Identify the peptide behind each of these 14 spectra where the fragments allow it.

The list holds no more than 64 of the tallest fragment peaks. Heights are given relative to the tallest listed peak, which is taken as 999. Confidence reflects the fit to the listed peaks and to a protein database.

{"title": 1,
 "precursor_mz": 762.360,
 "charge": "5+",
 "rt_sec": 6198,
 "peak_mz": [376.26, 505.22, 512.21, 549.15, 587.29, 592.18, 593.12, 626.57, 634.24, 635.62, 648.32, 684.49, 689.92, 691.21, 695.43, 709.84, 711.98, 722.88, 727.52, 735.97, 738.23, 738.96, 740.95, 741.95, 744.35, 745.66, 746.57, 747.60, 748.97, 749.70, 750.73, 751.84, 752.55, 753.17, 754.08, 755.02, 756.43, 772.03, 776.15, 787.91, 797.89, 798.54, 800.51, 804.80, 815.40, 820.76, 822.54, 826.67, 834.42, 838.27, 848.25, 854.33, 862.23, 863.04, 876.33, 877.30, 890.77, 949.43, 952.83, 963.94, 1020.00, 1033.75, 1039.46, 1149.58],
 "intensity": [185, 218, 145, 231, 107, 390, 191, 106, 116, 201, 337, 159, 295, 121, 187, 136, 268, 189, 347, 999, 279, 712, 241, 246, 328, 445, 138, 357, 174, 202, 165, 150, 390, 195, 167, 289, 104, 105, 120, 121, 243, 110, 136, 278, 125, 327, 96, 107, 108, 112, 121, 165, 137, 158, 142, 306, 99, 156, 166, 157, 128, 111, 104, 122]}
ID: [TMT6plex]-ASAGHAVSITQDDGGADDWETDPDFVNDVSEK[TMT6plex] isolated at M+1 (confidence 99%)
Molecular formula: C156[13C]8H246N40[15N]2O62
Backbone bonds with an ion: 8 of 31
Species: Mus musculus
Order not fixed by the main ion series: A1-D12, G14-A16, W19-T21, D22-V29
Marked peaks: {"592.18": "y_3", "747.60": "y_11^2", "741.95": "b_13^2", "505.22": "y_2", "593.12": "y_3 13C", "376.26": "y_1", "684.49": "b_12^2", "949.43": "b_18^2", "834.42": "b_16^2"}

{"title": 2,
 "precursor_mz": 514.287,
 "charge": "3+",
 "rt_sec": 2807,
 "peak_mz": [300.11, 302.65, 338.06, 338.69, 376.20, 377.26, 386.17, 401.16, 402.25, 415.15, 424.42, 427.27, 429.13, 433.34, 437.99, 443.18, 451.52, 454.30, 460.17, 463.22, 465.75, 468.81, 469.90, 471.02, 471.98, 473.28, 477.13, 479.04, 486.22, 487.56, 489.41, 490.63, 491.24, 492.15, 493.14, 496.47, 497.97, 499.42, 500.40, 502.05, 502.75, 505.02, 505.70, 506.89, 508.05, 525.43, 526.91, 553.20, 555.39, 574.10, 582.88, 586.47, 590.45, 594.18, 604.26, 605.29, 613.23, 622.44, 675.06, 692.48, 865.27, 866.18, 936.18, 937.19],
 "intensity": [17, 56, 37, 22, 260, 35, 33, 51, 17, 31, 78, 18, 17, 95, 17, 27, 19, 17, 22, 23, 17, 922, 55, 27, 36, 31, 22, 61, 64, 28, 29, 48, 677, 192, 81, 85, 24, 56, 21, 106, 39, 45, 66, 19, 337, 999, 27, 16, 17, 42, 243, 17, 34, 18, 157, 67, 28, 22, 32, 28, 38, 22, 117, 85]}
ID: [TMT6plex]-FNGSTEALDK[TMT6plex] isolated at M+1 (confidence 99%)
Molecular formula: C62[13C]8H112N14[15N]2O22
Backbone bonds with an ion: 4 of 9
Species: Mus musculus
Order not fixed by the main ion series: F1-G3, S4-E6, L8-D9
Marked peaks: {"525.43": "y_8^2 or b_8^2", "468.81": "b_7^2", "491.24": "y_2 or b_2", "508.05": "precursor-H2O^3", "376.20": "y_1", "582.88": "b_9^2", "604.26": "y_3", "433.34": "b_6^2", "496.47": "y_7^2", "605.29": "y_3 13C", "865.27": "b_6", "463.22": "a_2", "866.18": "b_6 13C"}

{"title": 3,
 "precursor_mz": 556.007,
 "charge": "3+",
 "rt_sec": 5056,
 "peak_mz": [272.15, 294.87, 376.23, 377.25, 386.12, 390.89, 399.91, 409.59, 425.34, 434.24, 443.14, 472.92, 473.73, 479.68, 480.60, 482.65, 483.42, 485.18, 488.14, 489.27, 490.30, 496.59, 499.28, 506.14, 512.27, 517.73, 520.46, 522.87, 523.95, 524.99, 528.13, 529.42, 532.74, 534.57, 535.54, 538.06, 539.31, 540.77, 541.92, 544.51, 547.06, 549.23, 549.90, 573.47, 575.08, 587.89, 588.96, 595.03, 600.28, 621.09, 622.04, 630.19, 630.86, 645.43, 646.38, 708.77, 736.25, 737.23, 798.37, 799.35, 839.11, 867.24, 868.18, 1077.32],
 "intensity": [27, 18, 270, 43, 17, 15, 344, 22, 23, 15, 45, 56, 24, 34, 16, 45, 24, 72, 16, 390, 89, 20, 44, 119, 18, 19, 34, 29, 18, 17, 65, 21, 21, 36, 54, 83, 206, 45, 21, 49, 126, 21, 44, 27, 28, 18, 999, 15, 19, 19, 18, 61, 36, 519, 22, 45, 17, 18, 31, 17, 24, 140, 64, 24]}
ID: [TMT6plex]-YIETMPLVIK[TMT6plex] isolated at M+1 (confidence 99%)
Molecular formula: C73[13C]8H135N13[15N]2O19S
Backbone bonds with an ion: 6 of 9
Order not fixed by the main ion series: Y1-I2, E3-M5
Marked peaks: {"588.96": "b_8^2", "645.43": "b_9^2", "489.27": "y_2", "399.91": "y_5^2", "376.23": "y_1", "539.31": "b_7^2", "867.24": "b_5", "506.14": "b_2", "490.30": "y_2 13C", "868.18": "b_5 13C", "482.65": "b_6^2", "377.25": "y_1 13C", "798.37": "y_5", "799.35": "y_5 13C"}

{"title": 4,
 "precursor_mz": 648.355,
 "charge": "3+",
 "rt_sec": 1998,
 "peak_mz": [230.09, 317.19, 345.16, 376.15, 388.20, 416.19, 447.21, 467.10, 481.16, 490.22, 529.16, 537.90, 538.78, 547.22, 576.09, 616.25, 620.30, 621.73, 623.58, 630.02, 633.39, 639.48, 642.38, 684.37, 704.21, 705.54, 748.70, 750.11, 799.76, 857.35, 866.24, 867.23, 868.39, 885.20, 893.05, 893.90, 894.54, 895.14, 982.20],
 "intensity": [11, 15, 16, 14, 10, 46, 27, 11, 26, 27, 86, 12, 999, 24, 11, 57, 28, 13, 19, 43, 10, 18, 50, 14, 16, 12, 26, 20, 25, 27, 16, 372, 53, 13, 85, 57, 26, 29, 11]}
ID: [TMT6plex]-DVC[Carbamidomethyl]K[TMT6plex]N[Deamidated]YQEAK[TMT6plex] (confidence 95%)
Molecular formula: C76[13C]12H142N17[15N]3O26S
Backbone bonds with an ion: 5 of 9
Species: Bos taurus
Order not fixed by the main ion series: V2-K4, Q7-E8, A9-K10
Marked peaks: {"538.78": "b_5^2", "867.23": "y_5", "868.39": "y_5 13C", "642.38": "precursor-H2O^3", "416.19": "a_2", "620.30": "b_6^2", "447.21": "y_2", "748.70": "b_8^2", "481.16": "b_4^2", "799.76": "y_9^2"}

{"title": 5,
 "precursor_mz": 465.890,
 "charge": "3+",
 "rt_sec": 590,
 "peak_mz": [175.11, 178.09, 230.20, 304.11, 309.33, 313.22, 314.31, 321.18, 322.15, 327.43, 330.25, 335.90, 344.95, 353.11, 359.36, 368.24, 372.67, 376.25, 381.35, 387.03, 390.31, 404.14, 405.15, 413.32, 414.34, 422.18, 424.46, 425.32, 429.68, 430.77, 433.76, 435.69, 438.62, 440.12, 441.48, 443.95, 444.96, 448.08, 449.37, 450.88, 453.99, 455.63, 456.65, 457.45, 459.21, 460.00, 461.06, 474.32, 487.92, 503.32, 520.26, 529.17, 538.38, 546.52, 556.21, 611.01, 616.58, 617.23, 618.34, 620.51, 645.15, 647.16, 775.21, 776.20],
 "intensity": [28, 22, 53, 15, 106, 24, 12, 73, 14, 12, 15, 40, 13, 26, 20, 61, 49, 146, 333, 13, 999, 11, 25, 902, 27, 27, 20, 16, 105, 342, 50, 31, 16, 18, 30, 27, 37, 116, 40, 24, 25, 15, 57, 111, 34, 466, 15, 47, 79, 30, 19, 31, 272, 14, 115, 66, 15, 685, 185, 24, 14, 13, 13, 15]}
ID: C[Carbamidomethyl]C[Carbamidomethyl]TK[TMT6plex]PESER (confidence 99%)
Molecular formula: C52[13C]4H95N16[15N]O20S2
Backbone bonds with an ion: 4 of 8
Species: Bos taurus
Order not fixed by the main ion series: P5-E8
Marked peaks: {"390.31": "b_4^2", "617.23": "y_5", "460.00": "precursor-H2O^3", "381.35": "b_4-H2O^2", "309.33": "y_5^2", "429.68": "b_5-H2O^2", "487.92": "y_6^2", "321.18": "b_2", "175.11": "y_1", "422.18": "b_3"}

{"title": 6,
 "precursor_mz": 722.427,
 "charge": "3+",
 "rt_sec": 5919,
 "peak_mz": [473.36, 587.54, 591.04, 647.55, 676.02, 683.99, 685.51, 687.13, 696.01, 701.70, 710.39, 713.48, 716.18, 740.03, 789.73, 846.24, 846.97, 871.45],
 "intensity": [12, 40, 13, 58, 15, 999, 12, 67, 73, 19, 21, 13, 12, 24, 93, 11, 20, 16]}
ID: [TMT6plex]-HNPTGAILFLGQVNK[TMT6plex]P isolated at M+1 (confidence 85%); else another sequence or form (confidence 15%)
Molecular formula: C94[13C]8H164N24[15N]2O25
Backbone bonds with an ion: 4 of 15
Species: Mus musculus
Order not fixed by the main ion series: H1-L10, G11-Q12, N14-K15
Marked peaks: {"683.99": "b_15^3", "789.73": "b_13^2", "647.55": "b_10^2", "587.54": "y_3", "740.03": "b_12^2"}

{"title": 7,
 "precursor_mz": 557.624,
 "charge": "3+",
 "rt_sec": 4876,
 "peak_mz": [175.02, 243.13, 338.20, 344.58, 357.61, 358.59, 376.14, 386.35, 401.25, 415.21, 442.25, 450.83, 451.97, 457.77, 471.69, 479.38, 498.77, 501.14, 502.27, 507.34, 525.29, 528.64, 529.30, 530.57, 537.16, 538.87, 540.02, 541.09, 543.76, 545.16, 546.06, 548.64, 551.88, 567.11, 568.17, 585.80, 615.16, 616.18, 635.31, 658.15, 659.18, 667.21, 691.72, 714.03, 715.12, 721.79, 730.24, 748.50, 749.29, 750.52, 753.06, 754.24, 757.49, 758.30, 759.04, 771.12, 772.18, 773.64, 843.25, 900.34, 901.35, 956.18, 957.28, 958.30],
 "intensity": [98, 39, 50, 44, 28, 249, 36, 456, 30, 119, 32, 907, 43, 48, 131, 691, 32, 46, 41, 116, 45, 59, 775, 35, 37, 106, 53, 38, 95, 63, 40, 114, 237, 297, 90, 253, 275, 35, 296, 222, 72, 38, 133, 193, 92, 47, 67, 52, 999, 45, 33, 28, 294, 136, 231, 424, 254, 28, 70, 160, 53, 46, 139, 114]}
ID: [TMT6plex]-SDLLLEGFN[Deamidated]NYR (confidence 85%); else [TMT6plex]-SDLLLEGFNN[Deamidated]YR (confidence 10%)
Same sequence; the site is what is uncertain.
Molecular formula: C72[13C]4H116N17[15N]O24
Backbone bonds with an ion: 7 of 11
Species: Mus musculus
Order not fixed by the main ion series: S1-L3, L5-E6, N9-N10
Marked peaks for the first candidate: {"749.29": "b_11^2", "450.83": "b_6^2 or y_7^2", "479.38": "b_7^2", "386.35": "y_6^2", "771.12": "y_6", "567.11": "y_4", "772.18": "y_6 13C", "658.15": "b_4", "714.03": "y_5", "900.34": "b_6", "957.28": "b_7", "507.34": "y_8^2", "175.02": "y_1", "543.76": "b_8-H2O^2", "715.12": "y_5 13C", "568.17": "y_4 13C", "659.18": "b_4 13C", "545.16": "b_3", "901.35": "b_6 13C", "667.21": "b_10^2", "357.61": "y_5^2"}

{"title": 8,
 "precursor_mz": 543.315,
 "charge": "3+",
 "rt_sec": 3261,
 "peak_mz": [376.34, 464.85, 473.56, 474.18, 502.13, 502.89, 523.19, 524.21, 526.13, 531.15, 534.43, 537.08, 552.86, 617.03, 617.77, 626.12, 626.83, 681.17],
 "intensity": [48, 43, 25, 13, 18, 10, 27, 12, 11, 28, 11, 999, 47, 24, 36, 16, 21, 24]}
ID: [TMT6plex]-AFPTQTAGTFK[TMT6plex] isolated at M+1 (confidence 55%); else another sequence or form (confidence 45%)
Marked peaks: {"537.08": "precursor-H2O^3", "552.86": "b_9^2", "523.19": "y_2", "473.56": "b_7^2", "681.17": "y_4", "524.21": "y_2 13C"}

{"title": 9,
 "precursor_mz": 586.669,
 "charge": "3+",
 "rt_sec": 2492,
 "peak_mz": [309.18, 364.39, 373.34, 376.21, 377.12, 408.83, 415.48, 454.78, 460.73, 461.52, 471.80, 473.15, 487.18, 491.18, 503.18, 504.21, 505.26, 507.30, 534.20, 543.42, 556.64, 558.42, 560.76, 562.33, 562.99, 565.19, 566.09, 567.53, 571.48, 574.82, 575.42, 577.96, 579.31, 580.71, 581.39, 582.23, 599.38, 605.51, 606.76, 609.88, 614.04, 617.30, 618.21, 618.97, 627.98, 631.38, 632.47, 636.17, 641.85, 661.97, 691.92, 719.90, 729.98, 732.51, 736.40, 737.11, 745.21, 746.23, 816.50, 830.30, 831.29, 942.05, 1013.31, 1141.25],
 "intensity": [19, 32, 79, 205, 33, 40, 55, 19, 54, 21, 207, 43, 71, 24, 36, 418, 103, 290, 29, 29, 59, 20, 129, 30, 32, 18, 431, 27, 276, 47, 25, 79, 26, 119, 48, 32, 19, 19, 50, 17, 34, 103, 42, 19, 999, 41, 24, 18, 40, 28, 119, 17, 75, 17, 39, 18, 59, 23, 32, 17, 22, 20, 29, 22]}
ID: [TMT6plex]-NNN[Deamidated]QQLAQLQK[TMT6plex] (confidence 30%); else [TMT6plex]-NN[Deamidated]NQQLAQLQK[TMT6plex] (confidence 30%); else [TMT6plex]-N[Deamidated]NNQQLAQLQK[TMT6plex] (confidence 30%)
Same sequence; the site is what is uncertain.
Species: Mus musculus
Marked peaks for the first candidate: {"627.98": "b_9^2", "504.21": "y_2", "507.30": "b_7^2", "571.48": "b_8^2", "471.80": "b_6^2", "376.21": "y_1", "691.92": "b_10^2", "580.71": "precursor-H2O^3", "505.26": "y_2 13C", "617.30": "y_3", "487.18": "y_2-NH3", "618.21": "y_3 13C", "408.83": "y_5^2", "377.12": "y_1 13C", "816.50": "y_5", "1013.31": "b_7"}

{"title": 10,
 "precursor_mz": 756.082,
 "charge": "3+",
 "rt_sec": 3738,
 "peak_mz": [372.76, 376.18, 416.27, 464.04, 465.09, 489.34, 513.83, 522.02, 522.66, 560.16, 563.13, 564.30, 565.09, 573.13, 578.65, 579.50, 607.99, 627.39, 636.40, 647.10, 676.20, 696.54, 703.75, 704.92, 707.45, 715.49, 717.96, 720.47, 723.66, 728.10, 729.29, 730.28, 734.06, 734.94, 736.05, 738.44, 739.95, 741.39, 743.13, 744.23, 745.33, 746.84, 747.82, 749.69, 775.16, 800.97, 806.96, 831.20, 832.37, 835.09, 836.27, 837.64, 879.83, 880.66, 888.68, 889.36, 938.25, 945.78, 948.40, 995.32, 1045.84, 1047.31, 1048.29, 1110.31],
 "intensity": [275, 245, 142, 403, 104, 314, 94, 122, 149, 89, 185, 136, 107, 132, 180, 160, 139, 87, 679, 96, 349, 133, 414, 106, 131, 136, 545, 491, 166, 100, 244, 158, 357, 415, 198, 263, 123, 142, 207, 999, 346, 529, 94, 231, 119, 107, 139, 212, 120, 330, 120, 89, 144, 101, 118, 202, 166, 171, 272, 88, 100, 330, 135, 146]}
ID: [TMT6plex]-HGFSNITGIDYSPSAIK[TMT6plex] isolated at M+1 (confidence 99%)
Molecular formula: C97[13C]8H163N23[15N]2O30
Backbone bonds with an ion: 8 of 16
Species: Mus musculus
Order not fixed by the main ion series: H1-I9
Marked peaks: {"744.23": "y_5", "636.40": "b_10^2", "717.96": "b_11^2", "745.33": "y_5 13C", "489.34": "y_2", "372.76": "y_5^2", "376.18": "y_1", "749.69": "precursor-H2O^3", "831.20": "y_6", "578.65": "b_9^2", "416.27": "y_6^2", "832.37": "y_6 13C", "647.10": "y_4", "560.16": "y_3"}

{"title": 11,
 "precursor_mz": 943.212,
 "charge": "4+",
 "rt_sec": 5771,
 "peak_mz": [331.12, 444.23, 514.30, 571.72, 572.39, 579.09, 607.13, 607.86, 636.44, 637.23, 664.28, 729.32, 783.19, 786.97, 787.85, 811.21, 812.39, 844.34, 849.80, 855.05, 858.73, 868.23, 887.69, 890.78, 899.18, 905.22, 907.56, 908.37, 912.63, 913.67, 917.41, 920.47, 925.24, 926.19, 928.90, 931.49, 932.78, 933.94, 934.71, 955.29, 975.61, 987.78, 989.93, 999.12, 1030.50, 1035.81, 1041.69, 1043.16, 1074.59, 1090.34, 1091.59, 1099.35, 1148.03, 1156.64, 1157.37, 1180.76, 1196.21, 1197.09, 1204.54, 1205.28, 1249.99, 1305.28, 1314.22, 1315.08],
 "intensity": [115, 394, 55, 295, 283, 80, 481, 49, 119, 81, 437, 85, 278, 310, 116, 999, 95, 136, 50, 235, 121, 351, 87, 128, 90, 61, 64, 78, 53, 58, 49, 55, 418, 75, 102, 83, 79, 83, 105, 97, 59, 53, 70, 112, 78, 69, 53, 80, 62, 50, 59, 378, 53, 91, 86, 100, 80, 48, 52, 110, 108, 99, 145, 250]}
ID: [TMT6plex]-RWPLMNDEGEDNSSTVSIVGRPVAVSC[Carbamidomethyl]SYTGR isolated at M+1 (confidence 98%)
Molecular formula: C156[13C]4H255N46[15N]O54S2
Backbone bonds with an ion: 15 of 31
Species: Mus musculus
Order not fixed by the main ion series: R1-W2, P3-M5, G9-E10, T15-V16, I18-V19, G20-R21, V23-R32
Marked peaks: {"1099.35": "y_21^2 or y_10", "786.97": "b_11^2", "571.72": "b_7^2", "572.39": "b_2", "855.05": "y_16^2", "1314.22": "y_25^2", "844.34": "b_12^2", "890.78": "b_22^3", "858.73": "b_21^3", "636.44": "b_8^2", "1249.99": "y_24^2", "1180.76": "b_19^2", "1305.28": "y_25-H2O^2", "955.29": "y_18^2", "1156.64": "y_22^2", "887.69": "b_13^2", "729.32": "b_10^2", "1074.59": "b_17^2", "913.67": "b_5", "514.30": "b_6^2"}

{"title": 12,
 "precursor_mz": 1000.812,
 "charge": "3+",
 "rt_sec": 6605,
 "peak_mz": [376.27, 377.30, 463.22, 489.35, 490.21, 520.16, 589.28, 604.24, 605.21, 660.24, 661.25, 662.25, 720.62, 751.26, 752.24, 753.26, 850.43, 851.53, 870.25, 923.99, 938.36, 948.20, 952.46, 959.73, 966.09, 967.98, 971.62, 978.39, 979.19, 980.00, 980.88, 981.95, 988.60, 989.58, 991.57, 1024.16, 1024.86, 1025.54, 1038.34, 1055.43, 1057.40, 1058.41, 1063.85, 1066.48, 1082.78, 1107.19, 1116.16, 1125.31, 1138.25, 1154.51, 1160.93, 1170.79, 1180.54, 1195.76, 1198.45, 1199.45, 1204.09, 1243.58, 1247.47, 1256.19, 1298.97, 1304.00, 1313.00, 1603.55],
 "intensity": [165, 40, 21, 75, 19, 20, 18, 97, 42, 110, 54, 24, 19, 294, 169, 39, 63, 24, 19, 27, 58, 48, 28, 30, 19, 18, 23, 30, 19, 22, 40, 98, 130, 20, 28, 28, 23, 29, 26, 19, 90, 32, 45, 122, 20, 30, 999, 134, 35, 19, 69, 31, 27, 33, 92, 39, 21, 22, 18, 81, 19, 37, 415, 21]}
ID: [TMT6plex]-VEMAPLN[Deamidated]EEDDEDEDSTVFDIK[TMT6plex] isolated at M+1 (confidence 60%); else [TMT6plex]-VEMAPLNEEDDEDEDSTVFDIK[TMT6plex] isolated at M+2 (confidence 25%)
A deamidated peptide is hard to tell from a heavier isotope of the unmodified one.
Species: Mus musculus
Marked peaks for the first candidate: {"1116.16": "b_18-H2O^2", "1313.00": "b_21^2", "751.26": "y_4", "752.24": "y_4 13C", "376.27": "y_1", "1125.31": "b_18^2", "1066.48": "b_17-H2O^2", "660.24": "b_4", "604.24": "y_3", "1198.45": "b_19^2", "1256.19": "b_20^2", "489.35": "y_2", "850.43": "y_5", "661.25": "b_4 13C", "605.21": "y_3 13C", "377.30": "y_1 13C", "1170.79": "y_18^2", "923.99": "b_14^2", "1038.34": "y_7", "851.53": "y_5 13C", "1024.86": "b_16^2", "1243.58": "b_9", "490.21": "y_2 13C", "589.28": "b_3"}

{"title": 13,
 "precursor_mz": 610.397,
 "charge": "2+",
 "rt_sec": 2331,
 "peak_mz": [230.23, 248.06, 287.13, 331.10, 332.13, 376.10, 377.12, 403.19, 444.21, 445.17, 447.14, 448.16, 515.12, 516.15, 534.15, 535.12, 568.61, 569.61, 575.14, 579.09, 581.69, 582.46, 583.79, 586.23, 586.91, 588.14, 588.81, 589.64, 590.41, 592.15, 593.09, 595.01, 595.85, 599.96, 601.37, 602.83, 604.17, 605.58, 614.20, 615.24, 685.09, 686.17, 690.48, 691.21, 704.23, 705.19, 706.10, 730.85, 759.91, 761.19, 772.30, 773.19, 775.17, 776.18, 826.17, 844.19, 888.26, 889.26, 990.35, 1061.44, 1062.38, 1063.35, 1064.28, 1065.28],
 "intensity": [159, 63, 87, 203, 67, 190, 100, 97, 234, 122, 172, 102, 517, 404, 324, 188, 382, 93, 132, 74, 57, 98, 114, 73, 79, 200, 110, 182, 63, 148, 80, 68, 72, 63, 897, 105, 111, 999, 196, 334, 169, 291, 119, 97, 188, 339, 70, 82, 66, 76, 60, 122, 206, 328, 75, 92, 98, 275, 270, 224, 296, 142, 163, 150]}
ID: [TMT6plex]-TLAVASAK[TMT6plex] isolated at M+1 (confidence 99%)
Molecular formula: C49[13C]8H101N11[15N]2O15
Backbone bonds with an ion: 7 of 7
Species: Mus musculus
Order not fixed by the main ion series: none
Marked peaks: {"515.12": "b_3", "534.15": "y_3", "444.21": "b_2", "775.17": "y_6", "331.10": "b_1", "588.14": "y_4-NH3", "614.20": "b_4", "376.10": "y_1", "704.23": "y_5", "447.14": "y_2", "888.26": "y_7", "586.23": "a_4", "772.30": "b_6"}

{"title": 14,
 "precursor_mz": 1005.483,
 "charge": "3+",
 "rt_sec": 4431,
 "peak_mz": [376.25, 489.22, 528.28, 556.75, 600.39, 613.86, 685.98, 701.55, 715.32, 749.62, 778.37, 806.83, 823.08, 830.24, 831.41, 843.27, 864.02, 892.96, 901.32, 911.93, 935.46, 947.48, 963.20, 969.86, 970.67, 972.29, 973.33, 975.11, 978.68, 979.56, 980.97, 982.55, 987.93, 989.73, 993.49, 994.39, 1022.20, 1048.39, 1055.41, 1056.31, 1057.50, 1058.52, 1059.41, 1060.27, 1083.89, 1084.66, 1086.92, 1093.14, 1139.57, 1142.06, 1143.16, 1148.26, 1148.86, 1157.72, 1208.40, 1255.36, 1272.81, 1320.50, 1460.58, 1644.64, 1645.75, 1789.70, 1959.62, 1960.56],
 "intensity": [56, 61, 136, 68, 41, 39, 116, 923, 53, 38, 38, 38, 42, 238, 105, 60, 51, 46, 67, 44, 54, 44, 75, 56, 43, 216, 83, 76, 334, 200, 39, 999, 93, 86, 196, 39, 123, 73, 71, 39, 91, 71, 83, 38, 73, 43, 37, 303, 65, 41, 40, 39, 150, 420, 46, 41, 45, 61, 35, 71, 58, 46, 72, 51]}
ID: [TMT6plex]-ELQDGAESN[Deamidated]GGGGGGGAGSGGGPGAEPDLK[TMT6plex] (confidence 80%); else another sequence or form (confidence 20%)
Marked peaks: {"701.55": "y_4", "1157.72": "b_26^2", "978.68": "y_22^2", "1093.14": "b_25^2", "830.24": "y_5", "972.29": "b_7", "1148.86": "b_26-H2O^2 or b_26-NH3^2", "528.28": "y_8^2", "1022.20": "y_23^2", "685.98": "y_13^2", "831.41": "y_5 13C", "1057.50": "b_24^2", "1059.41": "b_8", "973.33": "b_7 13C", "1083.89": "b_25-H2O^2", "1048.39": "b_24-H2O^2", "1959.62": "b_22", "1644.64": "b_17", "1055.41": "y_8", "556.75": "y_9^2", "901.32": "y_6", "489.22": "y_2", "843.27": "b_6", "1645.75": "b_17 13C", "376.25": "y_1", "715.32": "b_4", "1960.56": "b_22 13C", "864.02": "y_19^2", "911.93": "y_21-H2O^2", "600.39": "b_3", "1056.31": "y_8 13C", "613.86": "y_11^2", "806.83": "y_17^2", "1060.27": "b_8 13C"}

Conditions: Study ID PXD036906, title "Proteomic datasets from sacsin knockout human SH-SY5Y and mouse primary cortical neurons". The material is from Mus musculus. Digestion enzyme: trypsin. Which fragmentation method? CID. MS2 resolution: low (0.5 m/z tolerance).